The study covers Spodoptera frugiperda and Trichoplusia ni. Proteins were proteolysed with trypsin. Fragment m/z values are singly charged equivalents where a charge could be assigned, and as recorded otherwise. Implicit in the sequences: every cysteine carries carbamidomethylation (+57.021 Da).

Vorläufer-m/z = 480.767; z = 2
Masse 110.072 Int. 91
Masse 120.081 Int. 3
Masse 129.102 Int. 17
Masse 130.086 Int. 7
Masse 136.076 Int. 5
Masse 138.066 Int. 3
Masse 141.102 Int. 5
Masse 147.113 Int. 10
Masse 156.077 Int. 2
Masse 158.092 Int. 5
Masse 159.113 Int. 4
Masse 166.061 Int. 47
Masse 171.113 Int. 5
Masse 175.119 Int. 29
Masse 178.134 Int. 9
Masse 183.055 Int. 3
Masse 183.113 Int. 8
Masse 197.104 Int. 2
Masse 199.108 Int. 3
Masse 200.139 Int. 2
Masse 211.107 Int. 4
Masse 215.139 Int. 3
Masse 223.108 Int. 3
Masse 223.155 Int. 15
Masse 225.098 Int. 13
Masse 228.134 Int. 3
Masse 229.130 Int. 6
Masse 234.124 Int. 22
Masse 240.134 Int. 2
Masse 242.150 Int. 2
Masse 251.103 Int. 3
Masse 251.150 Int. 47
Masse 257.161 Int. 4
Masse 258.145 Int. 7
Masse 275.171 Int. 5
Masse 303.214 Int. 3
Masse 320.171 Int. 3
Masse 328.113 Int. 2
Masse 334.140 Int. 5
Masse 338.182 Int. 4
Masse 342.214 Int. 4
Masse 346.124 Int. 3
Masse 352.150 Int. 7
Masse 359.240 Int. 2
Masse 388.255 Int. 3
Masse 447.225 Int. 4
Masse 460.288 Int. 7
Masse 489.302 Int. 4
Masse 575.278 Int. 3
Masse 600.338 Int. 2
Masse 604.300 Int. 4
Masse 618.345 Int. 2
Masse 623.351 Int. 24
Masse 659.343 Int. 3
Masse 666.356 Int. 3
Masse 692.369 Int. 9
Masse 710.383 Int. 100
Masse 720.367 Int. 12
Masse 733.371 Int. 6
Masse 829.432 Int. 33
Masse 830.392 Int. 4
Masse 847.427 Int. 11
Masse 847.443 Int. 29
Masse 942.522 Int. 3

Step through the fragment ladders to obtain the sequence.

Since the precursor at m/z 480.767 has charge 2+, its neutral mass is 959.519 Da.

y-ion series, C-terminus onward, starting at 19.018 (water plus a proton):
y1 175.119: +156.101 = R
y3 359.240: +184.121 = a gap (could be A + L/I, in either order)
y4 460.288: +101.048 = T
y5 623.351: +163.063 = Y
y6 710.383: +87.032 = S
y7 847.443: +137.060 = H
Going from the last y ion to the whole peptide (MH+): 113.08 = L/I

b ladder as read from the N-terminus, with a proton (1.007) as the base:
b2 251.150: +250.143 = a gap (could be H + L/I, in either order)
b3 338.182: +87.032 = S

Combined: LHSYT(184.121 Da)R. These steps give only the mass of each gap. Each L may be isoleucine.

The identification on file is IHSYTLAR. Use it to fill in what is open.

The gap of 184.121 is LA, calculated 184.121.
Calculated mass 959.519 Da; observed 959.519 Da.

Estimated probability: 99%
What each peak is:
- 110.072: H immonium
- 136.076: Y immonium
- 158.092: y1-NH3
- 175.119: y1
- 197.104: int(HS-CO)
- 215.139: int(TL)
- 223.108: int(SY-CO)
- 223.155: a2
- 225.098: int(HS)
- 229.130: y2-NH3
- 251.103: int(SY)
- 251.150: b2
- 320.171: b3-H2O
- 334.140: int(SYT-H2O)
- 338.182: b3
- 342.214: y3-NH3
- 352.150: int(SYT)
- 359.240: y3
- 460.288: y4
- 623.351: y5
- 692.369: y6-H2O
- 710.383: y6
- 829.432: y7-H2O
- 847.443: y7